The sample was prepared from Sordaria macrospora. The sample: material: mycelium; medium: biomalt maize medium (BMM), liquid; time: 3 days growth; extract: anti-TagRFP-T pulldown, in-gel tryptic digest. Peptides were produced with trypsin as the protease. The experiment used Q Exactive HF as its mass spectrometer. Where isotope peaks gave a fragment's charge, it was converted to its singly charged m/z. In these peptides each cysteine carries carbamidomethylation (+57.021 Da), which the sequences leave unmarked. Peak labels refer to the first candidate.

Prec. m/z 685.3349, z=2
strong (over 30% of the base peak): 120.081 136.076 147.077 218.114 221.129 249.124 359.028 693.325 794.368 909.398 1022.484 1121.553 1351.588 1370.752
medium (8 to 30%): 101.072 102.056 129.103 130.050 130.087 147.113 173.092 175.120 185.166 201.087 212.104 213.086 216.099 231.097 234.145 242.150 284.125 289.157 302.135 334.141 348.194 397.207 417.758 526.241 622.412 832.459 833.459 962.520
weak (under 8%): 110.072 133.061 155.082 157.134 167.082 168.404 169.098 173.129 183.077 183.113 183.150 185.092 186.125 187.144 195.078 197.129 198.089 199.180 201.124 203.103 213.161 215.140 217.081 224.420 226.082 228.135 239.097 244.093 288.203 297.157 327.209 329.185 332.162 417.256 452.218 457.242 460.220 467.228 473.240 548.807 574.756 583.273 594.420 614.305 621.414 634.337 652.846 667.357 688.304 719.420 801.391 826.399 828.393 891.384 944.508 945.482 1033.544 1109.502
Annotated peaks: E immonium (102.056), F immonium (120.081), Y immonium (136.076), y(1) (175.120), a(2) (221.129), b(2) (249.124), b(3) (348.194), y(3) (467.228), y(5) (693.325), y(6) (794.368), y(7)-H2O (891.384), y(7) (909.398), y(8) (1022.484), y(9) (1121.553)
Peptide candidates:
#1 TFVIDTPEYER	0.99
Mods: none; Molecular formula: C62H92N14O21; Calculated mass: 1368.6561 Da; Error: -0.7 ppm; Bond coverage: 7 of 10